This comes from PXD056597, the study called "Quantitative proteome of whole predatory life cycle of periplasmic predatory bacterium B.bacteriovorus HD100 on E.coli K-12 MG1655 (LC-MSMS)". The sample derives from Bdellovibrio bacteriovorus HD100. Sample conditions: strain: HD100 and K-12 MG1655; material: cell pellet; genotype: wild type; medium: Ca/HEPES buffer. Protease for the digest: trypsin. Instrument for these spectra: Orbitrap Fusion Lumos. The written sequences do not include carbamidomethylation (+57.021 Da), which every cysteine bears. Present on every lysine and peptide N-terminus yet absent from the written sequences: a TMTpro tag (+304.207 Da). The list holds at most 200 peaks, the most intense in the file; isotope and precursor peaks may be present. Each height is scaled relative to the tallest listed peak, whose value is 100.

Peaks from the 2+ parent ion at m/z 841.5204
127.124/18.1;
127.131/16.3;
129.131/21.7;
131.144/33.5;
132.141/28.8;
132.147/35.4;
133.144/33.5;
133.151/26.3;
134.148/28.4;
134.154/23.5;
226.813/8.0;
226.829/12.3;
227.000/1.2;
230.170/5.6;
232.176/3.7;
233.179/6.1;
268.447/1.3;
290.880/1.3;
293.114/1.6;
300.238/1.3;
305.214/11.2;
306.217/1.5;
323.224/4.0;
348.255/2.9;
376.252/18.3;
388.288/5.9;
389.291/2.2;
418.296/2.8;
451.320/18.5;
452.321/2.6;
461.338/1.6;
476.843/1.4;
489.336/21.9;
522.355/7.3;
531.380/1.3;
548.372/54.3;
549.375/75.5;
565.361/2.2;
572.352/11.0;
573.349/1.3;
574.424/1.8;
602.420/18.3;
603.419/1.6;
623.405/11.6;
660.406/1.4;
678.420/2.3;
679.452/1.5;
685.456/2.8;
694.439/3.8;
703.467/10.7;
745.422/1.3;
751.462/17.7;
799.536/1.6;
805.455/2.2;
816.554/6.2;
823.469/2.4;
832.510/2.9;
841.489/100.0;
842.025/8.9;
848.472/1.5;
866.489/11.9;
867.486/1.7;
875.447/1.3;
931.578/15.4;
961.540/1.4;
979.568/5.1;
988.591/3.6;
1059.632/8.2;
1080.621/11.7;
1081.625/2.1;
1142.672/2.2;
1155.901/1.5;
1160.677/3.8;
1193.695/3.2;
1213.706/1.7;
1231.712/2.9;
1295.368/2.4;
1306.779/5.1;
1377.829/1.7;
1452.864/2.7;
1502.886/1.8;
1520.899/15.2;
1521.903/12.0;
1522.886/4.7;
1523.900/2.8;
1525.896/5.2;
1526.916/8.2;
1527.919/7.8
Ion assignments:
reporter 132.147
reporter 133.144
reporter 131.144
reporter 132.141
reporter 134.148
reporter 133.151
reporter 134.154
b2 489.336
reporter 129.131
y1 451.320
b1 376.252
b3 602.420
reporter 127.124
y5 751.462
reporter 127.131
b6 931.578
y6 866.489
y8 1080.621
y3 623.405
intact tag 305.214
b4 703.467
b8 1059.632
y2 522.355
b5 816.554
y7 979.568
y10 1306.779
b9 1160.677
y4 694.439
b7 988.591
y9 1193.695
precursor-H2O++ 832.510
a1 348.255
b10 1231.712
b4-H2O 685.456
y1 M+1 452.321
b9-H2O 1142.672
y8 M+1 1081.625
a3 574.424
y6 M+1 867.486
b10-H2O 1213.706
b3 M+1 603.419
a2 461.338
intact tag M+1 306.217
y6-H2O 848.472
Proposed sequence: ALITIDGATAK
Confidence: high, 99%
Other possibilities: none close
Modified residues: only the fixed ones | Molecular formula: C63[13C]14H134N14[15N]4O22 | Explained intensity: 56% | Bonds covered: 10 of 10 | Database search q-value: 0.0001 | From protein: Ribonuclease R (vacB, Q6MQN7) | Protein positions: 191-201 | Species: Bdellovibrio bacteriovorus | Residues the ladder does not order: none